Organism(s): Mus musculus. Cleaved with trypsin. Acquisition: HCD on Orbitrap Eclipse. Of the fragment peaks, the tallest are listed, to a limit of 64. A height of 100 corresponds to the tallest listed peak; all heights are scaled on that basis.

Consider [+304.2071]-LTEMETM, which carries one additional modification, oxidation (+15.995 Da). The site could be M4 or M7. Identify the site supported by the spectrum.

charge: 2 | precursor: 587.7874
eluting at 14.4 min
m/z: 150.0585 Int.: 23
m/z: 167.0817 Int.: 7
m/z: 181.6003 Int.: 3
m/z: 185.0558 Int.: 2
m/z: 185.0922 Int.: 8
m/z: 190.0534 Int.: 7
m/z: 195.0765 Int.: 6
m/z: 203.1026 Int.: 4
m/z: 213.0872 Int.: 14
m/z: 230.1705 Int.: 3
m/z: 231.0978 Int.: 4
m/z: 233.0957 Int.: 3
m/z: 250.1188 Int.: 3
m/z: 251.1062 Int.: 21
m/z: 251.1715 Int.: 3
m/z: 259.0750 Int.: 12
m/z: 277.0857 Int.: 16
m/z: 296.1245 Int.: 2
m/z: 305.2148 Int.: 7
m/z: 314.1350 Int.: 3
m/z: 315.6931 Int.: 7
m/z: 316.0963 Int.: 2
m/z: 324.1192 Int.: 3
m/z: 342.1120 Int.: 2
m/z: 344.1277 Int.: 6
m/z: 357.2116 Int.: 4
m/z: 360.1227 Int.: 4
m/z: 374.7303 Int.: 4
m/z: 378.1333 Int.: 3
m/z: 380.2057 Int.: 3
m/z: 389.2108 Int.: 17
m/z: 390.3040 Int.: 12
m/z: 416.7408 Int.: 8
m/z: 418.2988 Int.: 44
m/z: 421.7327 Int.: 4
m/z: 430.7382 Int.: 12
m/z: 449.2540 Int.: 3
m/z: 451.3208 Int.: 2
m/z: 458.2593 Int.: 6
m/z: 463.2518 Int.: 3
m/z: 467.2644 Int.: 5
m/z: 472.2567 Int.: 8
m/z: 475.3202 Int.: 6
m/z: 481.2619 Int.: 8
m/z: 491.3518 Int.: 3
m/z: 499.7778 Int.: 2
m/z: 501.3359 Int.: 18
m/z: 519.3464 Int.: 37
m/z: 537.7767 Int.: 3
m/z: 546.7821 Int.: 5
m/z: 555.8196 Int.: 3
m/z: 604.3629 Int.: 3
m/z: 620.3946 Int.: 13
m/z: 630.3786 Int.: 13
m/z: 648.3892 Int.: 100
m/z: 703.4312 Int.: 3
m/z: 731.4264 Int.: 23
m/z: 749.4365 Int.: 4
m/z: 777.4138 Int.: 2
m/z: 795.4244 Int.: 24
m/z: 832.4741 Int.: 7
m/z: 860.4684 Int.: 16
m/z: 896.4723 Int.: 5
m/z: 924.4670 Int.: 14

The site is M4: [+304.2071]-LTEM[+15.9949]ETM. M4, not M7, is consistent with y1 at 150.0585, y2 at 251.1062 and b4 at 795.4244.

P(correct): 0.99
Peak assignments: 648.3892 -> b3, 418.2988 -> b1, 519.3464 -> b2, 795.4244 -> b4, 150.0585 -> y1, 731.4264 -> b4-CH4SO, 251.1062 -> y2, 501.3359 -> b2-H2O, 277.0857 -> internal EM[+15.9949], 860.4684 -> b5-CH4SO, 213.0872 -> internal TE-H2O, 924.4670 -> b5, 620.3946 -> a3, 630.3786 -> b3-H2O, 390.3040 -> a1, 259.0750 -> internal EM[+15.9949]-H2O, 305.2148 -> cleaved tag, 896.4723 -> a5, 360.1227 -> internal TEM[+15.9949]-H2O, 231.0978 -> internal TE, 203.1026 -> internal TE-CO, 233.0957 -> y2-H2O, 378.1333 -> internal TEM[+15.9949], 491.3518 -> a2, 777.4138 -> b4-H2O